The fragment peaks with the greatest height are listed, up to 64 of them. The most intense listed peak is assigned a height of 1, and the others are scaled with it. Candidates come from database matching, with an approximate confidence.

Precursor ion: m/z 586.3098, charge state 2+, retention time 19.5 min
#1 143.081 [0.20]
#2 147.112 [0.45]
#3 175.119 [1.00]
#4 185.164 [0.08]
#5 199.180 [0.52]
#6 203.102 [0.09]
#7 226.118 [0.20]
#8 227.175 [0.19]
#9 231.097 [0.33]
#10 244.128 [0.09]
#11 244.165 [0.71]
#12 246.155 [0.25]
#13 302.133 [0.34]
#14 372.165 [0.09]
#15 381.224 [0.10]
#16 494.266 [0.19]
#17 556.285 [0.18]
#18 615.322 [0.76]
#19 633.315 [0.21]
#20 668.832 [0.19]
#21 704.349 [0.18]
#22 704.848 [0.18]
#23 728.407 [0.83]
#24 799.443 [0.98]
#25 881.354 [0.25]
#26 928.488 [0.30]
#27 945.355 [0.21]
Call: AATEALAYHPK
Reliability: confident, 99%
Calculated monoisotopic mass: 1170.6033 Da
Matched intensity: 60%
Bonds covered: 8 of 10
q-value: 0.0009
Precursor neutral mass: 1170.605 Da
Order not fixed by the main ion series: A7-Y8
Peaks accounted for: y_1 +K at 147.112; y_2 +P at 244.165; y_3 +H at 381.224; y_5 +AY at 615.322; y_6 +L at 728.407; y_7 +A at 799.443; y_8 +E at 928.488; b_2 +AA at 143.081; b_3 +T at 244.128; b_3-H2O at 226.118; internal-TE-CO at 203.102; internal-TE at 231.097; internal-ATE at 302.133; internal-AYH at 372.165

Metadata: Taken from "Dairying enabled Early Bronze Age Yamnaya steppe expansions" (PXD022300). Sample details: organism: Homo sapiens; material: dental calculus (ancient). Protease: trypsin. Tandem mass spectra were obtained on Q Exactive HF.